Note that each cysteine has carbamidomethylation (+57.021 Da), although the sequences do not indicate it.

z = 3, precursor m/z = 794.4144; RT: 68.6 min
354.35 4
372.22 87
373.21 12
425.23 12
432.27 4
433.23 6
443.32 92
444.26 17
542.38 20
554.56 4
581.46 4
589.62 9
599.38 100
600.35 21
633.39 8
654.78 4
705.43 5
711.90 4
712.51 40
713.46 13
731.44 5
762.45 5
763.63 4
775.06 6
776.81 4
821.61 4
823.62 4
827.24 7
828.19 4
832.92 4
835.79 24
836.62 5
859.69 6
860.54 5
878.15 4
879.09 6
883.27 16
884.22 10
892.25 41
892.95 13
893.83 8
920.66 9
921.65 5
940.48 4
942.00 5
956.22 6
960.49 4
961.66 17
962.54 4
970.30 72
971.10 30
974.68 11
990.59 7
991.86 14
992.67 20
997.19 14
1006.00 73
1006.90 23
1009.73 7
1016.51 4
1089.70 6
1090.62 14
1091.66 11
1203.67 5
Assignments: 372.22 [y4]; 443.32 [y5 +A]; 542.38 [y6 +V]; 599.38 [y7 +G]; 712.51 [y8 +L]; 859.69 [y9 +F]; 974.68 [y10 +D]; 1203.67 [y12 +ND]; 1009.73 [y19++]; 633.39 [b5]; 960.49 [b8 +PVM]; 835.79 [b14++]; 892.25 [b15++ +L]; 920.66 [b16++ +G]; 970.30 [b17++ +V]; 1006.00 [b18++ +A]; 354.35 [y4-H2O]; 425.23 [y5-H2O]; 1090.62 [b9-NH3]; 883.27 [b15-H2O++]; 373.21 [y4 M+1]; 444.26 [y5 M+1]; 600.35 [y7 M+1]; 1091.66 [b9-NH3 M+1]
Sequence: SLYLRPVMFANDDFLGVAPAGK
Confidence: 99%
Modified residues: none
Formula: C110H169N27O30S
Precursor error: -1.5 ppm
Share of listed intensity explained: 70%
Order taken from the database: S1-Y3, L4-R5, P6-M8, F9-A10, N11-D12, P19-K22

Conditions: Origin (species): Cutibacterium granulosum DSM 20700. The sample was digested using trypsin. Acquired on Orbitrap Fusion Lumos with CID. Fragments were measured at unit resolution, so match them within 0.5 m/z.